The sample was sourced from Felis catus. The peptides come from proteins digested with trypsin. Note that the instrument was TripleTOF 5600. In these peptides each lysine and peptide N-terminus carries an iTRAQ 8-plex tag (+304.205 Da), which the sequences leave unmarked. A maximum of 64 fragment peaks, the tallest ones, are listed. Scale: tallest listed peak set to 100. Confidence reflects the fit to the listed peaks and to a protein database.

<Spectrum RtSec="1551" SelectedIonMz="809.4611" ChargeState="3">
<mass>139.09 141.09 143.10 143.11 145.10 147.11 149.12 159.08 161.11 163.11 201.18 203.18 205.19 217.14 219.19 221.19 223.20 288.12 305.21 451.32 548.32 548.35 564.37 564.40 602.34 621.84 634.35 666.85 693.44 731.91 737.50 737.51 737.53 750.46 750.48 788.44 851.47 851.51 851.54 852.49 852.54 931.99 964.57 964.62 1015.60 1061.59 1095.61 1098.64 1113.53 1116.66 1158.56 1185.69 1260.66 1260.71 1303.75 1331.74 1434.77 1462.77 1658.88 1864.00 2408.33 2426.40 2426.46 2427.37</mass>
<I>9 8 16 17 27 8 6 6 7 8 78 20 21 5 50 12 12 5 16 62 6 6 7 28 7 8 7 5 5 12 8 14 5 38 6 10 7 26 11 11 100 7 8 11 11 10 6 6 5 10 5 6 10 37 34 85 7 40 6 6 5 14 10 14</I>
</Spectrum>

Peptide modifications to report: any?
Nope.

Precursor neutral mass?
From (m/z − 1.00728) × 3 we get 2425.361 Da.

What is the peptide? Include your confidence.
KDYTSGAMLTGELK (confidence 0.99)

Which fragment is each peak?
852.54 b2
1331.74 b7
451.32 y1
1462.77 b8
750.46 y4
1260.71 b6
1303.75 a7
564.40 y2
851.51 y5
305.21 whole tag
737.51 b1
731.91 b8^2
1015.60 b3
964.62 y6
1116.66 b4
788.44 b9^2
621.84 b6-H2O^2
602.34 b5^2
931.99 b12^2
1098.64 b4-H2O
1658.88 b10-H2O
1185.69 b5-H2O
548.32 y7^2
159.08 TG internal
288.12 TGE internal
693.44 y3

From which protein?
Tryptophan--tRNA ligase, cytoplasmic (WARS1, A0ABI7XNA1), residues 423 to 436.

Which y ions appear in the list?
y1, y2, y3, y4, y5, y6 and y7.

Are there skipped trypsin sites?
Yes; the enzyme missed 1, after K1.